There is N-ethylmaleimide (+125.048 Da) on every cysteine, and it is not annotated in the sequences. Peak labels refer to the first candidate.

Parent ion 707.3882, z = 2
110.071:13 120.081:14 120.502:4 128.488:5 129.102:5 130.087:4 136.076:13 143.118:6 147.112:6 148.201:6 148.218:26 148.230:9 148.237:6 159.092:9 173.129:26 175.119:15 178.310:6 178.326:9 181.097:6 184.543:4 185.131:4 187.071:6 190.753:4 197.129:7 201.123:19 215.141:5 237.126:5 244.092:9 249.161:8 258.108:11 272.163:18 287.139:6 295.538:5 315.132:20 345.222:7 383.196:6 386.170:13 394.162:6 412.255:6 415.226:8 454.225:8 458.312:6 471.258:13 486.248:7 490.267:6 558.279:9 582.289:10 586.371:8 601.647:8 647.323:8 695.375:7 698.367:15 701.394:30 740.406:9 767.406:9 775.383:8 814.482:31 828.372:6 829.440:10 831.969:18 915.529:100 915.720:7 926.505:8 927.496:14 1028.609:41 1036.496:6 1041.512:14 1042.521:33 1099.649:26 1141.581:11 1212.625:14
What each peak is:
mz,ion
175.119,y1
244.092,int GGE
258.108,int GEA
315.132,b4
345.222,y3
386.170,b5
412.255,int QLAV
458.312,y4
582.289,b7-18
586.371,y5
695.375,b8-18
701.394,y6
814.482,y7
915.529,y8
1028.609,y9
1099.649,y10
Putative peptide: AGGEALTLDQLAVR
Probability correct: 99%
Calculated mass: 1412.7623 Da | Error: -0.4 ppm | Cleavages seen: 9 of 13 | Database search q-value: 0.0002 | Observed mass: 1412.762 Da | Residues the ladder does not order: A1-E4, A12-V13

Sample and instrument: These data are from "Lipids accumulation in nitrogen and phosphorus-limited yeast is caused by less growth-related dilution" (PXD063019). The study's record names Yarrowia lipolytica and Rhodotorula toruloides. Sample details: strain: IFO0880; material: cells; method: label-free data-dependent acquisition, Orbitrap Fusion Lumos. The proteins were cleaved with trypsin. Fragmentation was carried out by HCD.